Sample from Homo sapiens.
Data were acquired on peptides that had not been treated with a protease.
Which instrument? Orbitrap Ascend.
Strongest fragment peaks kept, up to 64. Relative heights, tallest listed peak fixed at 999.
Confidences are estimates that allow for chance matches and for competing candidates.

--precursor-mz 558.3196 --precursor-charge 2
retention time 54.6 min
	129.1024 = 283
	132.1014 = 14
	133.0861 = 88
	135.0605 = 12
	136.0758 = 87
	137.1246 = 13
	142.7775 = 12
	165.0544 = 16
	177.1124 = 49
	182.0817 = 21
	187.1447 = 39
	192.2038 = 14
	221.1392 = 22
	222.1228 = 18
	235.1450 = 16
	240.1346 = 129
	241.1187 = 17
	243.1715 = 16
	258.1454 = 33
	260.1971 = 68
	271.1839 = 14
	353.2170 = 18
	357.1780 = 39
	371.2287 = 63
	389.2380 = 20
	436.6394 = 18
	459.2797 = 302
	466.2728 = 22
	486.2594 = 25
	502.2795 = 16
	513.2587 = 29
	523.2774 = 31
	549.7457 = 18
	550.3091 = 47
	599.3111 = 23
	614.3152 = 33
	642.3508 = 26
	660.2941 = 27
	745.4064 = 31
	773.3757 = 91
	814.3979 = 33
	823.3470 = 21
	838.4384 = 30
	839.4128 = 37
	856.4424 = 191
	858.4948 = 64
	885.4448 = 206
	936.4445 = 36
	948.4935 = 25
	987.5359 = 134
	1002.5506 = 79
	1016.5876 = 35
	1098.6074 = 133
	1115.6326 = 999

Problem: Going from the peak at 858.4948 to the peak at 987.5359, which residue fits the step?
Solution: The gap comes to 129.0411. The residue that fits is glutamate (E), residue mass 129.0426.

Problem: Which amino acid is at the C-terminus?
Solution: Leucine or isoleucine, L/I.

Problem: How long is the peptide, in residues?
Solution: 9 amino acid residues.

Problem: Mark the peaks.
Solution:
132.1014: y1 +I
260.1971: y2 +K
389.2380: y3 +E
745.4064: y6 +DQL
858.4948: y7 +I
987.5359: y8 +E
258.1454: b2 +KE
371.2287: b3 +I
486.2594: b4 +D
614.3152: b5 +Q
856.4424: b7 +LE
243.1715: y2-NH3
240.1346: b2-H2O
241.1187: b2-NH3
353.2170: b3-H2O
838.4384: b7-H2O
839.4128: b7-NH3
1115.6326: parent
357.1780: internal-IDQ

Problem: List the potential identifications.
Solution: {"KEIDQLEKI": "99%"}

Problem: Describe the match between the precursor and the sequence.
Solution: Computed m/z 558.3190, giving +1.1 ppm error.

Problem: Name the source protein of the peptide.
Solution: Mitofusin-1 (MFN1, Q8IWA4), residues 700 to 708.

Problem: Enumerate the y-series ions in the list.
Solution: y1, y2, y3, y6, y7 and y8.